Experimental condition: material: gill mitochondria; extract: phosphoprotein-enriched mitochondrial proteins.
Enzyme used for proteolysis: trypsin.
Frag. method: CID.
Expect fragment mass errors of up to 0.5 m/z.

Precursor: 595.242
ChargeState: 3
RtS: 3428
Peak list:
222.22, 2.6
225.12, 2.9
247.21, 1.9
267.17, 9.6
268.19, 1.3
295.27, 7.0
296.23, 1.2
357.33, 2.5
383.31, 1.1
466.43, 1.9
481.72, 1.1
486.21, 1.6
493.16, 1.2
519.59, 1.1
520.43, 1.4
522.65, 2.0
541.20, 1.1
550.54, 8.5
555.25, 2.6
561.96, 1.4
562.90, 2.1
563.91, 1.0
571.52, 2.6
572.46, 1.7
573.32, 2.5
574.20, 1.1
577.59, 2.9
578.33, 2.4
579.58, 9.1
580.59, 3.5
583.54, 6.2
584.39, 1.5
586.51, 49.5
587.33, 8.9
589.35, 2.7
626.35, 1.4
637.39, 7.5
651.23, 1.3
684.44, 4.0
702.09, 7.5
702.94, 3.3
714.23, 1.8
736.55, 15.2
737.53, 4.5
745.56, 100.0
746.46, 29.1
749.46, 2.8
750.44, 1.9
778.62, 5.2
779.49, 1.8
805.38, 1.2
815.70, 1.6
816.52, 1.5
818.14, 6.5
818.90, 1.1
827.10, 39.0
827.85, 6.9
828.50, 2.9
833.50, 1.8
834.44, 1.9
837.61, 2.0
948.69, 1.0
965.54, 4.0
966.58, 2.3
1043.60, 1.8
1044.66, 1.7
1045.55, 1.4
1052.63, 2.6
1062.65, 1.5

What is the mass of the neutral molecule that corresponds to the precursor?
It is 1782.704 Da, since (m/z − 1.00728) × 3 gives that value.

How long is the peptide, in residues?
A total of 13 residues.

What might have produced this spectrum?
1. MYSEDDRFNC[Carbamidomethyl]YQR: 99%

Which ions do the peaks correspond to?
| m/z | ion |
|---|---|
| 267.17 | a2 |
| 295.27 | b2 |
| 579.58 | b9^2 or y8^2 |
| 589.35 | precursor-H2O^3 |
| 637.39 | y9^2 |
| 702.09 | y10^2 |
| 736.55 | y11-H2O^2 |
| 745.56 | y11^2 |
| 827.10 | y12^2 |

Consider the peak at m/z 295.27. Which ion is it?
m/z: 295.27 | Ion: b2 | Description: the first 2 residues (MY), charge 1+

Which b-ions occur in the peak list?
b2.

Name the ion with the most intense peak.
m/z 745.56 is due to y11^2, that is, the last 11 residues (SEDDRFNCYQR), charge 2+.

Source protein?
Glutathione S-transferase 3, mitochondrial (A0A8W8J9S6), residues 47 to 59 (other genes whose proteins hold it: 5).